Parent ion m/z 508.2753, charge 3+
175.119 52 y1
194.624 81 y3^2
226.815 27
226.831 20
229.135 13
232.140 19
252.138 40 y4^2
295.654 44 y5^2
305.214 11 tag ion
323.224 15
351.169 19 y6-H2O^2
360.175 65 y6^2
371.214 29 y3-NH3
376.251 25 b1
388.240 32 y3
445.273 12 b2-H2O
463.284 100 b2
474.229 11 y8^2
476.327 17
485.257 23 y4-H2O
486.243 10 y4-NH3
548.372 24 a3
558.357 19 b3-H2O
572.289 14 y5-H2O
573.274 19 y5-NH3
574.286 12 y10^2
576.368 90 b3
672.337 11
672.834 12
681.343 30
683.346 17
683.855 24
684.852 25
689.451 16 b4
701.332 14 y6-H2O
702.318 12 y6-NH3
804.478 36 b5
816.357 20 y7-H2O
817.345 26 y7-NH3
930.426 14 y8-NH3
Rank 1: (+304.21)-ASIIDESN(+0.98)GRR [0.99]
Mods: a TMTpro tag on the N-terminus and deamidation on N8
Chemical formula: C56[13C]7H108N18[15N]2O23
Explained intensity: 79%
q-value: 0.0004
Observed mass: 1521.804 Da

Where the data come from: The protease here was trypsin. Instrument = Orbitrap Fusion Lumos.